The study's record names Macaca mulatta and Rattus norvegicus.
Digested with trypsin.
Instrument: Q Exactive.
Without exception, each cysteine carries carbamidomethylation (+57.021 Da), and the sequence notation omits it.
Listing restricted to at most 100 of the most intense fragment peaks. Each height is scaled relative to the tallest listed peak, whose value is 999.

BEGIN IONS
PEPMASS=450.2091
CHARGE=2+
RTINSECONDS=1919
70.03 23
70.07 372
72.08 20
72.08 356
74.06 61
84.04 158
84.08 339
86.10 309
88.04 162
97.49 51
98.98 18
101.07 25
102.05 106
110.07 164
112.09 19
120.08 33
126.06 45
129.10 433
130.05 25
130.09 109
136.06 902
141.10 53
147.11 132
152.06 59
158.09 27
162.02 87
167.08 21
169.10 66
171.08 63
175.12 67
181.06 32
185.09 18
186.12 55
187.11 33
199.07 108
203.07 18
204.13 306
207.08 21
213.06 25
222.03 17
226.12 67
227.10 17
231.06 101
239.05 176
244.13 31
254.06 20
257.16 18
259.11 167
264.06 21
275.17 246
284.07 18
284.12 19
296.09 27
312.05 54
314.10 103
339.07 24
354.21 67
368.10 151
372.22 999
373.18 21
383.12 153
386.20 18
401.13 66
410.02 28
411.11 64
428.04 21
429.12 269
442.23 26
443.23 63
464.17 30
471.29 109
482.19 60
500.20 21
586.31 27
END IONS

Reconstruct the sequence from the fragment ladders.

The precursor ion at m/z 450.2091 carries charge 2+, so its neutral mass is 898.404 Da.

y ladder, read from the C-terminal end, beginning with water plus a proton (19.018):
y1 147.11: +128.09 = K
y2 204.13: +57.02 = G
y3 275.17: +71.04 = A
y4 372.22: +97.05 = P
y5 471.29: +99.07 = V
y6 586.31: +115.02 = D
Beyond the last y ion, up to the whole peptide (MH+): 313.10 = an unassigned stretch

With a proton (1.007) as the starting point, the b ladder from the N-terminus reads:
b? 199.07: +198.06 = an unassigned stretch
b? 314.10: +115.03 = D
b? 429.12: +115.02 = D

What the steps support is [198.06]DDVPAGK; they leave the rest open.

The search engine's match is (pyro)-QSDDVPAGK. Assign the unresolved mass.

Gap 198.06 -> (pyro)-QS (198.064)
Total: 898.403 Da calculated, 898.404 Da from the precursor.

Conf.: 99%
Fragment matches:
y4	372.22
y1-H2O	129.10
immonium P	70.07
immonium V	72.08
immonium K-NH3	84.08
y2	204.13
b4	429.12
y3	275.17
immonium D	88.04
a1	84.04
y1	147.11
y1-NH3	130.09
y5	471.29
b2	199.07
b3	314.10
internal DD	231.06
y4-H2O	354.21
internal PAG	226.12
internal PA	169.10
a4	401.13
b4-H2O	411.11
a2	171.08
y2-H2O	186.12
internal PA-CO	141.10
y2-NH3	187.11
b2-H2O	181.06
b3-H2O	296.09
y6	586.31
immonium Q	101.07
y3-H2O	257.16
internal SD	203.07